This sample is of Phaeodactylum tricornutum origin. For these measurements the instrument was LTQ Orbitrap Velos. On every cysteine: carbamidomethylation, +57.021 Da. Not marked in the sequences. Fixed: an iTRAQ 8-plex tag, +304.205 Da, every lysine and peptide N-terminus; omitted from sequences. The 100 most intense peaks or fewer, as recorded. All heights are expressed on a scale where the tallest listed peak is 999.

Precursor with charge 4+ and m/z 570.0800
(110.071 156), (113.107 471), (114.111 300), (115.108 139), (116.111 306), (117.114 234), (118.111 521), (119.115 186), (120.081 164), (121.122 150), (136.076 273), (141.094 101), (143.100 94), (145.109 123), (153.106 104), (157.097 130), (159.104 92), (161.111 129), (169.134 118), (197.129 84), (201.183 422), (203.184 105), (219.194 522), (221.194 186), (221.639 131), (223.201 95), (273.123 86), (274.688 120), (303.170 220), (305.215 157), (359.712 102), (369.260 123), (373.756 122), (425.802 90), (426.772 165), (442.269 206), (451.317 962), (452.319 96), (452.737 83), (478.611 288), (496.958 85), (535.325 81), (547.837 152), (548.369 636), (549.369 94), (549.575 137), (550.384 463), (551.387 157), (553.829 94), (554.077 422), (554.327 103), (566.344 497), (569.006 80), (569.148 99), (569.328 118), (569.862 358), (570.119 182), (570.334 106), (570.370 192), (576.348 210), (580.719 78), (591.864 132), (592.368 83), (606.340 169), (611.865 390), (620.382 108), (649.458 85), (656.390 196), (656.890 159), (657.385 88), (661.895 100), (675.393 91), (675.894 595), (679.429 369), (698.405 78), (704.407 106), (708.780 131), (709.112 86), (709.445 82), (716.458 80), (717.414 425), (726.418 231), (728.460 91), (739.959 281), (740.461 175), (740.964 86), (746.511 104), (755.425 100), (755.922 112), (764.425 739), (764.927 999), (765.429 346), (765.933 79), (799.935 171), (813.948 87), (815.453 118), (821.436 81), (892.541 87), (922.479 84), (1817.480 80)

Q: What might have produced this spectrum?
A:
* KDLEGAQTM(ox)IDK (0.99)

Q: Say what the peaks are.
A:
| m/z | ion |
|---|---|
| 451.317 | y1 |
| 675.894 | b7++ |
| 118.111 | reporter ion |
| 566.344 | y2 |
| 113.107 | reporter ion |
| 717.414 | b8-H2O++ |
| 554.077 | precursor-CH4SO++++ |
| 611.865 | b6++ |
| 679.429 | y3 |
| 116.111 | reporter ion |
| 114.111 | reporter ion |
| 117.114 | reporter ion |
| 726.418 | b8++ |
| 576.348 | b5++ |
| 119.115 | reporter ion |
| 799.935 | b9++ |
| 426.772 | b2++ |
| 305.215 | cleaved tag |
| 547.837 | b4++ |
| 121.122 | reporter ion |
| 115.108 | reporter ion |
| 369.260 | b1++ |
| 554.327 | precursor-CH4SO++++ isotope |
| 452.319 | y1 isotope |

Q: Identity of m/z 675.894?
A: m/z: 675.894 | Ion: b7++ | Description: the first 7 residues (KDLEGAQ), charge 2+